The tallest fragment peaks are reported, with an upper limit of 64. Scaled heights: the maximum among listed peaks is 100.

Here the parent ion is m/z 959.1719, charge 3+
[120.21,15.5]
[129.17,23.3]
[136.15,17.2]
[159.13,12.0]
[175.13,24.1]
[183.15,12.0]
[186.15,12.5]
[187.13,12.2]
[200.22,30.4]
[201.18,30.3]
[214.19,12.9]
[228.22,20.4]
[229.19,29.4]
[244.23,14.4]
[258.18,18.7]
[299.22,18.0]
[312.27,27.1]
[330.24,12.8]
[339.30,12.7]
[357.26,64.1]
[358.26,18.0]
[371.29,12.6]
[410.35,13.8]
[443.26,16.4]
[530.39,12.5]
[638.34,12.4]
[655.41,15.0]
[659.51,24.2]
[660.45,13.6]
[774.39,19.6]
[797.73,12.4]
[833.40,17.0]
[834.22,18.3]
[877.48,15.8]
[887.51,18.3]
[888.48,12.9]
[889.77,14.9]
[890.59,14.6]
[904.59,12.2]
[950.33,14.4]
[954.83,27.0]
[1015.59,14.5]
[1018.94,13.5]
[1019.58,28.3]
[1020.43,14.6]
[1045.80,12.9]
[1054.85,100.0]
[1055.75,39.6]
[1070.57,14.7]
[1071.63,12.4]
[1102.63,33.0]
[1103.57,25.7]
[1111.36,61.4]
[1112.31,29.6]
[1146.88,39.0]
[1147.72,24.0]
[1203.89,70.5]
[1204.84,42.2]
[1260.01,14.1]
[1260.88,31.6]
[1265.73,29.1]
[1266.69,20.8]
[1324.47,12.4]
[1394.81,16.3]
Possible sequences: {"VEQINAIAEELASLEYSKIDEVQKR": "99%"}
Molecular formula: C125H207N33O44
Monoisotopic mass: 2874.4975 Da
Mass error: -1.2 ppm
Explained intensity: 54%
Bonds covered: 18 of 24
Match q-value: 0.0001
Precursor neutral mass: 2874.494 Da
Residues the ladder does not order: V1-E2, E10-L11, A12-L14, V22-K24
Peaks accounted for: 1054.85 [y18²⁺], 1203.89 [y21²⁺], 357.26 [b3], 1111.36 [y19²⁺], 1146.88 [y20²⁺], 1102.63 [y9], 229.19 [b2], 1265.73 [y10], 954.83 [y16²⁺], 1103.57 [y9 M+1], 659.51 [y5], 175.13 [y1], 1266.69 [y10 M+1], 774.39 [y6], 887.51 [y7], 358.26 [b3 M+1], 136.15 [imm(Y)], 833.40 [y14²⁺], 1394.81 [y11], 655.41 [b6], 1015.59 [y8], 660.45 [y5 M+1], 1018.94 [y17²⁺], 888.48 [y7 M+1], 330.24 [y5²⁺], 339.30 [b3-H2O], 530.39 [y4], 638.34 [b6-NH3], 1324.47 [y23²⁺]

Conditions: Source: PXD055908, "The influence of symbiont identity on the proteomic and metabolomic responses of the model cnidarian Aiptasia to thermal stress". Derived from Exaiptasia diaphana. Host fraction separated from symbionts by centrifugation, freeze-dried; proteins from metabolite-extraction pellet by filter-aided prep (SDC, reduction, alkylation, trypsin), C18 desalting; nanoLC C18 gradient, Orbitrap Fusion Lumos DDA top-20 HCD, ion-trap MS2. Sample conditions: material: host tissue fraction (symbionts removed). The proteins had been digested by trypsin. Fragmentation was carried out by HCD, with Orbitrap Fusion Lumos as the instrument. Fragment tolerance: 0.5 m/z.